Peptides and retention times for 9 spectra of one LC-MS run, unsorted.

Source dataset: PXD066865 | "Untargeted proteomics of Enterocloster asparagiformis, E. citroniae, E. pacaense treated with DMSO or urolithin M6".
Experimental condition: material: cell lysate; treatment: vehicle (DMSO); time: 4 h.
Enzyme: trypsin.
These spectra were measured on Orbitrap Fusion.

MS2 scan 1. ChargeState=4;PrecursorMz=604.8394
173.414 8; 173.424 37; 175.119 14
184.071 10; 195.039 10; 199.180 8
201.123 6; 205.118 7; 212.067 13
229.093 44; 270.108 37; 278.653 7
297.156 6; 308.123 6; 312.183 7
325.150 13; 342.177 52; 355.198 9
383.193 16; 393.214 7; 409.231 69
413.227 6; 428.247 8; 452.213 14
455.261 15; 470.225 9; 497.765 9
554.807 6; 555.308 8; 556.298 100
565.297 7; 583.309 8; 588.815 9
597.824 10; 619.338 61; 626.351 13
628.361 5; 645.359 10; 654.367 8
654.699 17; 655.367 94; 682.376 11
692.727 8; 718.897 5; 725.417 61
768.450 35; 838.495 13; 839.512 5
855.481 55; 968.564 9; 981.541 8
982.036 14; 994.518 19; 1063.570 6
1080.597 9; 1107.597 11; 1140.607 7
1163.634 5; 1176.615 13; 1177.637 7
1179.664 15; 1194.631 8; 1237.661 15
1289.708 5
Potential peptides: {"NNLIPTLKDAVPGDLSLVFPHR": "99%"}
Matched peaks:
ion	m/z
y4	556.298
y5	655.367
y3	409.231
y11^2	619.338
y7	855.481
b3	342.177
b2	229.093
internal PGD	270.108
y6	768.450
y18^3	654.699
internal DAVP	383.193
y11	1237.661
b11	1179.664
b4	455.261
y18^2 isotope	982.036
y1	175.119
b3-NH3	325.150
b2-NH3	212.067
internal PTLKDA	626.351
internal PGDLS	470.225
b10	1080.597
y8	968.564
y18^2	981.541
y7^2	428.247
internal PGDLSL	583.309
y10	1140.607
y4^2	278.653
y3^2	205.118
y11^3	413.227
b10-NH3	1063.570
internal LS	201.123
Elution time: 129.9 minutes

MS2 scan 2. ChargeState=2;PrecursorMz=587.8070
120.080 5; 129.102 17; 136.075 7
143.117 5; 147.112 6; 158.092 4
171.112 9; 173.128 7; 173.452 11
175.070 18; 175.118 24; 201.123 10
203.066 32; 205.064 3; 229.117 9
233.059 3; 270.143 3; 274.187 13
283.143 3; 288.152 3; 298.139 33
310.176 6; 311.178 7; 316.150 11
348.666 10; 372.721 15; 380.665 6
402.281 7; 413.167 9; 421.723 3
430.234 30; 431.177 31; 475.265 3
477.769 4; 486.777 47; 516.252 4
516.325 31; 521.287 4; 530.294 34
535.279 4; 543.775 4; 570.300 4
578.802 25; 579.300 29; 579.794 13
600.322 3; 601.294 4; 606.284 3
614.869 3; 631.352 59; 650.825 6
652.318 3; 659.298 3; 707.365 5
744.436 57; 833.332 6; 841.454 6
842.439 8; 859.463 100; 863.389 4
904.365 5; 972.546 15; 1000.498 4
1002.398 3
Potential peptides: {"DSLDLDNKVR": "99%"}
Matched peaks:
ion	m/z
y7	859.463
y5	631.352
y6	744.436
y8^2	486.777
y9^2	530.294
b3-H2O	298.139
b2	203.066
y4	516.325
b4	431.177
y7^2	430.234
precursor-H2O^2 isotope	579.300
precursor-H2O^2	578.802
y1	175.118
a2	175.070
y6^2	372.721
y8	972.546
y2	274.187
b3	316.150
internal SL	201.123
b4-H2O	413.167
internal LD	229.117
y7-NH3	842.439
internal SL-CO	173.128
y3	402.281
y7-H2O	841.454
b9	1000.498
y9-H2O^2	521.287
y8-H2O^2	477.769
y1-NH3	158.092
y7-NH3^2	421.723
a3	288.152
Elution time: 57.1 minutes

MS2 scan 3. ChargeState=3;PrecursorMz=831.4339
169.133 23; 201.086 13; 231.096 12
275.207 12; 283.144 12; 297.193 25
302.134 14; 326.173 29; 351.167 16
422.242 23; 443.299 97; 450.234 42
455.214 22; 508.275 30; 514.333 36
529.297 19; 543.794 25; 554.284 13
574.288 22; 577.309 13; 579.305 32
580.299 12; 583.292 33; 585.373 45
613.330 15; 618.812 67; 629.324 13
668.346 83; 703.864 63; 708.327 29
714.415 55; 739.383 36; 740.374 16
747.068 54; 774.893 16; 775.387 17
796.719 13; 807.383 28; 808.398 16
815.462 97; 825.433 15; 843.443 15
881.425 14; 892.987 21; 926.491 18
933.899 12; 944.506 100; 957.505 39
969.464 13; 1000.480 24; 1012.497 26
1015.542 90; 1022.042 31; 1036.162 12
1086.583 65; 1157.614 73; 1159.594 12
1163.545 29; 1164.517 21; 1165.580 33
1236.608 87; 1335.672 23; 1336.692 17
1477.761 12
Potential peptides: {"[Gln->pyro-Glu]-QAAPVEEVKTEAVAAAETEAAPAKK": "99%"}
Matched peaks:
ion	m/z
y9	944.506
y4	443.299
y8	815.462
y10	1015.542
b12	1236.608
b13^2	668.346
y12	1157.614
b12^2	618.812
y11	1086.583
b14^2	703.864
y7	714.415
y22^3	747.068
y6	585.373
b5	450.234
y19^2	957.505
b15^2	739.383
y5	514.333
b11	1165.580
b11^2	583.292
y12^2	579.305
y20^2	1022.042
y10^2	508.275
internal PVE	326.173
b7	708.327
b8	807.383
internal PAK	297.193
y11^2	543.794
a5	422.242
b13	1335.672
internal PVEE	455.214
b11-H2O^2	574.288
y18^2	892.987
y9-H2O	926.491
b4	351.167
b16^2	774.893
precursor-H2O^3	825.433
y17^2	843.443
internal TEA	302.134
b18-NH3^2	881.425
internal EA	201.086
internal PVEEV	554.284
b15	1477.761
y2	275.207
internal TE	231.096
Elution time: 99.9 minutes

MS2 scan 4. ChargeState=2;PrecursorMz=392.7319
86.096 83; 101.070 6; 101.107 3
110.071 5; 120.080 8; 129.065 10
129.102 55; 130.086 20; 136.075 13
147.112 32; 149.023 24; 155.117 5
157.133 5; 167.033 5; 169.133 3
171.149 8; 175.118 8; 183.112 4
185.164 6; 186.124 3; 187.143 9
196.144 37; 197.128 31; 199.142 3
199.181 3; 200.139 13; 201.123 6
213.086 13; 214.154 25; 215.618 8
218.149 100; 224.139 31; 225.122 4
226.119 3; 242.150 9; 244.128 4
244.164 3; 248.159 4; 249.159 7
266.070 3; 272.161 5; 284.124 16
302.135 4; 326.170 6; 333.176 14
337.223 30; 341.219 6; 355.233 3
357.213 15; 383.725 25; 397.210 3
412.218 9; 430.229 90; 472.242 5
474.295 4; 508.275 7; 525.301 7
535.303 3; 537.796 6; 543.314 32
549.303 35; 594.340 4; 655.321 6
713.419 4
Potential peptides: {"QILPDAK": "99%"}
Matched peaks:
ion	m/z
y2	218.149
y4	430.229
imm L/I	86.096
y1-H2O	129.102
b5-H2O	549.303
y5	543.314
y1	147.112
b2-H2O	224.139
b3-H2O	337.223
precursor-H2O^2	383.725
a2	214.154
y1-NH3	130.086
internal PDA	284.124
y3	333.176
internal PD	213.086
y2-H2O	200.139
y4-H2O	412.218
b2	242.150
y4^2	215.618
y5-H2O	525.301
y2-NH3	201.123
internal LPD	326.170
a1	101.070
y5^2	272.161
b2-NH3	225.122
imm K	101.107
internal LPDA	397.210
b3	355.233
Elution time: 52.4 minutes

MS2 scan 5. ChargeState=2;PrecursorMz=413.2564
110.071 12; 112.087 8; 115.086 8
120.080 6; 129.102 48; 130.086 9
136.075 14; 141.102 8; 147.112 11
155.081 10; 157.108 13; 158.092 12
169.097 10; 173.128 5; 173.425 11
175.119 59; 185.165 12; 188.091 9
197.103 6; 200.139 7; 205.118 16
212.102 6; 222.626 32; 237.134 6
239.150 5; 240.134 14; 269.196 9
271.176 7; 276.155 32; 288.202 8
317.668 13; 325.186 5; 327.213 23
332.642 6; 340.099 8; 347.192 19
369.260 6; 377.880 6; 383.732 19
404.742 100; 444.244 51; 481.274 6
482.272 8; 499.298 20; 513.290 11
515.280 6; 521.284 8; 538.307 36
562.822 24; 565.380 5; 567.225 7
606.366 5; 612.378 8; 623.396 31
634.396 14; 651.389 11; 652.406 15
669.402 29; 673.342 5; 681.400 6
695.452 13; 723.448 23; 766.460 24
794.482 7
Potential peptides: {"RGLPNIR": "95%"}
Matched peaks:
ion	m/z
precursor-NH3^2	404.742
y1	175.119
b5	538.307
a6	623.396
y6	669.402
b3	327.213
y4	499.298
y1-H2O	157.108
y1-NH3	158.092
b6	651.389
imm R-NH3	112.087
b5-NH3	521.284
y5	612.378
y4-NH3	482.272
y2	288.202
y2-NH3	271.176
b2-NH3	197.103
internal LPN	325.186
Elution time: 45.2 minutes

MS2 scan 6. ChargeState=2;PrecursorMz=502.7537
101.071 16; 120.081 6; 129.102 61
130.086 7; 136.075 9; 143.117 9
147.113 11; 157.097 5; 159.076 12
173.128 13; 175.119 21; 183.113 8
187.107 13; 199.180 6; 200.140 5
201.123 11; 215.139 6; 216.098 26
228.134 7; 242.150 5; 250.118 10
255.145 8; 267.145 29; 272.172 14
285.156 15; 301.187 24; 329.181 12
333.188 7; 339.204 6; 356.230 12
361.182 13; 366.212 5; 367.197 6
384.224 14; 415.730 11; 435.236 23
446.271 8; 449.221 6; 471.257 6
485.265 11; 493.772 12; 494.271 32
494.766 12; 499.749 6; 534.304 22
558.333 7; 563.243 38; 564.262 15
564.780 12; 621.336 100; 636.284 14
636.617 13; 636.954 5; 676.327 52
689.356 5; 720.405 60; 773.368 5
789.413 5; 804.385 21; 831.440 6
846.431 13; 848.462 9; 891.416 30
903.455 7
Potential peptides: {"TGGILSDGER": "99%"}
Matched peaks:
ion	m/z
y6	676.327
y5	563.243
b3	216.098
a4	301.187
y1	175.119
y3	361.182
y8	846.431
b2	159.076
b4	329.181
y9	903.455
y7	789.413
Elution time: 53.0 minutes

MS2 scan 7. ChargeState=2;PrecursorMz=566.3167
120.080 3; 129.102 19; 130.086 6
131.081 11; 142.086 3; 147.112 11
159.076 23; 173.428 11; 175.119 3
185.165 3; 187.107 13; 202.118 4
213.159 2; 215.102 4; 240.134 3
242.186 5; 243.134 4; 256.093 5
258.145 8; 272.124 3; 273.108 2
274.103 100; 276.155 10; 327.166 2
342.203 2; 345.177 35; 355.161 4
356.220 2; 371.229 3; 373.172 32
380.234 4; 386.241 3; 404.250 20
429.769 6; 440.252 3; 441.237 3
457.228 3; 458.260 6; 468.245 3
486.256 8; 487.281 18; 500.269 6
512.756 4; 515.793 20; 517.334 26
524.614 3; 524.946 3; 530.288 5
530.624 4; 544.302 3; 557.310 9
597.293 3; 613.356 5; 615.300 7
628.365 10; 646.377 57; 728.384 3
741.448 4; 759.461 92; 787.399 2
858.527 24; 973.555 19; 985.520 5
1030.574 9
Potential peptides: {"TGDVIEIKEK": "99%"}
Matched peaks:
ion	m/z
b3	274.103
y6	759.461
y5	646.377
a4	345.177
b4	373.172
y4	517.334
y7	858.527
b2	159.076
y3	404.250
y9^2	515.793
y8	973.555
y1-H2O	129.102
y8^2	487.281
internal DV-CO	187.107
y1	147.112
a2	131.081
y2	276.155
y5-H2O	628.365
precursor-H2O^2	557.310
y9	1030.574
b5	486.256
y2-H2O	258.145
b6	615.300
a5	458.260
y7^2	429.769
internal EIKE	500.269
y1-NH3	130.086
b3-H2O	256.093
b9	985.520
internal IK	242.186
y6^2	380.234
internal IE	243.134
internal DV	215.102
b4-H2O	355.161
y6-H2O	741.448
internal GDV	272.124
b7	728.384
b5-H2O	468.245
y6-H2O^2	371.229
y3-H2O	386.241
internal VI-CO	185.165
internal DVIE	457.228
b6-H2O	597.293
internal VI	213.159
internal IEI	356.220
internal VIE	342.203
Elution time: 50.2 minutes

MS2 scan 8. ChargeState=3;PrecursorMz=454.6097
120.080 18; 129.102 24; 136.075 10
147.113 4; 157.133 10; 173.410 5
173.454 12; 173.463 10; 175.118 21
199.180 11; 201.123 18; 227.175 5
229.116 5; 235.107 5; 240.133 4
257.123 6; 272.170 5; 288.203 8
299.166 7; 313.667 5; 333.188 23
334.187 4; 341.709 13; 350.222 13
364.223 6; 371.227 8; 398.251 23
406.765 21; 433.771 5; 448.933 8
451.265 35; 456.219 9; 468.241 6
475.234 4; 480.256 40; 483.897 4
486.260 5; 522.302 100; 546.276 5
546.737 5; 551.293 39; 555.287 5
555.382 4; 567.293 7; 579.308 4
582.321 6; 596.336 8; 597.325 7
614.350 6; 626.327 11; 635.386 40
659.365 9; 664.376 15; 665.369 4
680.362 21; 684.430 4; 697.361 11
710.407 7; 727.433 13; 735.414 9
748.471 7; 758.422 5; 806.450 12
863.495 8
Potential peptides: {"KEIKDILAYLR": "99%"}
Matched peaks:
ion	m/z
y4	522.302
y5	635.386
y3	451.265
y1	175.118
b6	727.433
imm Y	136.075
b5-H2O	596.336
precursor-NH3^3	448.933
b3	371.227
y7	863.495
y2	288.203
b5-NH3	597.325
y6	748.471
b5-NH3^2	299.166
b6-NH3	710.407
b6^2	364.223
b5	614.350
b2-H2O	240.133
Apparently also in the isolation window: AGGAQAVAALAFGTR (3+), giving b4 257.123, y3 333.188, b6 456.219, y4 480.256, y5 551.293, b7 555.287, b8 626.327, y6 664.376, b9 697.361, y7 735.414, y8 806.450
Elution time: 101.6 minutes

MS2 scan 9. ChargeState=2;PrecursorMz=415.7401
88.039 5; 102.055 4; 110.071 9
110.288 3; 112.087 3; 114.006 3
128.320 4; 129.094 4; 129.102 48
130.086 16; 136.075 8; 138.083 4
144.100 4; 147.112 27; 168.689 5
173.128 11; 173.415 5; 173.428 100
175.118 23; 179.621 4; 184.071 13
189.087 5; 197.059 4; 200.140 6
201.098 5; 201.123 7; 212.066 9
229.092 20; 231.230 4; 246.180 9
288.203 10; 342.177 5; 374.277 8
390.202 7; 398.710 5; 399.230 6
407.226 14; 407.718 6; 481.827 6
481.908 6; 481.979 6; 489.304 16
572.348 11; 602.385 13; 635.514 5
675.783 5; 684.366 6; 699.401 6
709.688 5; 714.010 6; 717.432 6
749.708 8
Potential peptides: {"NNIDKVK": "99%"}
Matched peaks:
ion	m/z
y1-H2O	129.102
y1	147.112
b2	229.092
y4	489.304
y1-NH3	130.086
precursor-NH3^2	407.226
y5	602.385
y2	246.180
b2-NH3	212.066
y3	374.277
b6	684.366
y6-NH3	699.401
b3	342.177
a2	201.098
imm D	88.039
Elution time: 20.0 minutes